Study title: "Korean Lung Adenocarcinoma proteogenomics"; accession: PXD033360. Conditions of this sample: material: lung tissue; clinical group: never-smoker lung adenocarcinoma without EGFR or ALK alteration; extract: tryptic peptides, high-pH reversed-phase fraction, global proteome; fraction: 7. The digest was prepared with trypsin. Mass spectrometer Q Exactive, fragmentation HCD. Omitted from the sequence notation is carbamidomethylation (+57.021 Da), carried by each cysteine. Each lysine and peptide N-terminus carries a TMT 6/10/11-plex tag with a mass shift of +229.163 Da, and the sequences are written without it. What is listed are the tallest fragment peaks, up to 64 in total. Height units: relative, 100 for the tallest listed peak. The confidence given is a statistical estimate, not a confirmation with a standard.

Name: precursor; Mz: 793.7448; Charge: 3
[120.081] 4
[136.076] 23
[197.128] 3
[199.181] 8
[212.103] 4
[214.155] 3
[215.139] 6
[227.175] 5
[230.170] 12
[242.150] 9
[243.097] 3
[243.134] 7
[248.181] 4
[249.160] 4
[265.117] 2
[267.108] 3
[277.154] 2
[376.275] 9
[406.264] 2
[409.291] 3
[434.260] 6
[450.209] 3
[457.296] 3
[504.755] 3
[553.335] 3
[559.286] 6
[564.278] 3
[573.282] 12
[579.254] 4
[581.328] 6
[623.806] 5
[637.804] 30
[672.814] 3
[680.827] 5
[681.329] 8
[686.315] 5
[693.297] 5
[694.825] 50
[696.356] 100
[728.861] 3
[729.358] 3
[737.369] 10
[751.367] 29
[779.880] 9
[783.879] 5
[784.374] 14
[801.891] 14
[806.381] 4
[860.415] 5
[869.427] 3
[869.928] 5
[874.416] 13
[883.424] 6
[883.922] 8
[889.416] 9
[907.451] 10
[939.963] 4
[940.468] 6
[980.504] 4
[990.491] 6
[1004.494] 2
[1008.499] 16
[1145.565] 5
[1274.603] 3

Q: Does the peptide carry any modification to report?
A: No, none to report.

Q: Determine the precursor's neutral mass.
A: Computed: 2378.213 Da. Method: (m/z − 1.00728) × 3.

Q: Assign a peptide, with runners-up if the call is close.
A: GFFDPNTHENLTYLQLLQ (confidence 99%)

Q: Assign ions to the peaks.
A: 434.260 b2 | 581.328 b3 | 696.356 b4 | 907.451 b6 | 1008.499 b7 | 1145.565 b8 | 573.282 b8++ | 1274.603 b9 | 637.804 b9++ | 694.825 b10++ | 751.367 b11++ | 801.891 b12++ | 883.424 b13++ | 939.963 b14++ | 242.150 y2-H2O | 243.134 y2-NH3 | 990.491 b7-H2O | 564.278 b8-H2O++ | 686.315 b10-NH3++ | 874.416 b13-H2O++ | 406.264 a2 | 553.335 a3 | 980.504 a7 | 197.128 LT-H2O internal | 199.181 LL-CO internal | 212.103 PN internal | 215.139 LT internal | 227.175 LL internal | 249.160 YL-CO internal | 265.117 TY internal | 267.108 HE internal | 277.154 YL internal | 450.209 PNTH internal | 579.254 PNTHE internal | 693.297 PNTHEN internal | 120.081 immonium F | 136.076 immonium Y | 230.170 whole tag | 883.922 b13++ 13C | 940.468 b14++ 13C